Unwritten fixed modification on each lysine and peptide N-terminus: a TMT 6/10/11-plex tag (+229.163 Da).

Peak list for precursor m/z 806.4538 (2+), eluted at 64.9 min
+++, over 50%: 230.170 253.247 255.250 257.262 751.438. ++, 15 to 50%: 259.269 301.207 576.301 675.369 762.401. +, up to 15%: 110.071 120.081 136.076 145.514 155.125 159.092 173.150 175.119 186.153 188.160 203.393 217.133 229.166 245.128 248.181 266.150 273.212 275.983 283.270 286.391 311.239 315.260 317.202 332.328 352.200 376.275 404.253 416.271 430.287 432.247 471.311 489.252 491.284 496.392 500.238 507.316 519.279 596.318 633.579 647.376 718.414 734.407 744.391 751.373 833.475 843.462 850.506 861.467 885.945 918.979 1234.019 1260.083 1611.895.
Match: AMSGVSVPFMK
Confidence: secure
Chemical formula: C67[13C]8H124N14[15N]2O18S2; Share of listed intensity explained: 48%; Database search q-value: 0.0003; Protein match: Caffeic acid 3-O-methyltransferase (KIW84_010055, A0A9D4YJV1); Residues: 167-177; Organism: Pisum sativum
Ions assigned:
- imm(F), 120.081
- whole tag, 230.170
- a1, 273.212
- b1, 301.207
- y1, 376.275
- a2, 404.253
- b2, 432.247
- a3, 491.284
- y2, 507.316
- b3, 519.279
- b4, 576.301
- a5, 647.376
- b5, 675.369
- y4-NH3, 734.407
- b6-H2O, 744.391
- y4, 751.438
- b6, 762.401
- y5-NH3, 833.475
- b7-H2O, 843.462
- y5, 850.506
- b7, 861.467
- precursor, 1611.895

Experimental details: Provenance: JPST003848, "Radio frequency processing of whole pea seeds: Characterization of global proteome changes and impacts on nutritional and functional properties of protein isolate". Taxon: Lathyrus oleraceus subsp. oleraceus. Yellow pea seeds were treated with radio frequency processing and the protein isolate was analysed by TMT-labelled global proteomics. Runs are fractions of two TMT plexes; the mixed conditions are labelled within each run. Recorded for this sample: material: seed protein isolate. Protein digestion was performed with trypsin. MS instrument: Q Exactive.